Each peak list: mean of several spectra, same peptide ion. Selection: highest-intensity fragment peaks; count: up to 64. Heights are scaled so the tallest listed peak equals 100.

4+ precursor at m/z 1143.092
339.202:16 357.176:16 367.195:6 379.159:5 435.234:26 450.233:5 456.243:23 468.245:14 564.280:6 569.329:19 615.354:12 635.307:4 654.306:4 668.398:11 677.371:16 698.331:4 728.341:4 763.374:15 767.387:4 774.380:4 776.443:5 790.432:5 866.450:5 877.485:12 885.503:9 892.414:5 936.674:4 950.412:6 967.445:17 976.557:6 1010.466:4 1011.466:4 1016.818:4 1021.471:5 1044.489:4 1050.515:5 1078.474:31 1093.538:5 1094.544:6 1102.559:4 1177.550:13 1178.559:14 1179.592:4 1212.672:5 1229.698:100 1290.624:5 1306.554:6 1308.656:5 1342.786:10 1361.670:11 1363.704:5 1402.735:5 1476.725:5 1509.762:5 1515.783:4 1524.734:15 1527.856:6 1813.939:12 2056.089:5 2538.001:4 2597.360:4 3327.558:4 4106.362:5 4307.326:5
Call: Q[-17.0265]GVVTDNGNVILDVHGMEILDPIAMENAINAIPGVVTVGLFANR - good
Modifications: cyclisation to pyroglutamate on Q1
Formula: C201H326N54O63S2
Calculated monoisotopic mass: 4568.3407 Da
Matched intensity: 40%
Bond coverage: 11 of 43
Protein match: Ribose-5-phosphate isomerase A (rpiA, P0A7Z0)
Residues: 158-201
Species: Escherichia coli
Order not shown by the fragments: Q1-V4, D6-V10, I11-D13, V14-I29, N30-A31, P33-V35, G39-R44
Fragment matches:
677.371 → y6
776.443 → y7 +V
877.485 → y8 +T
976.557 → y9 +V
1229.698 → y12 +PGV
615.354 → y12 2+
1342.786 → y13 +I
1527.856 → y15 +NA
367.195 → b4
468.245 → b5 +T
967.445 → b10
1308.656 → b13 +ILD
1212.672 → y12-NH3
450.233 → b5-H2O
950.412 → b10-NH3
1290.624 → b13-H2O
1093.538 → b21-NH3 2+
339.202 → a4

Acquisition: Origin (species): Escherichia coli. Fragmentation method: HCD.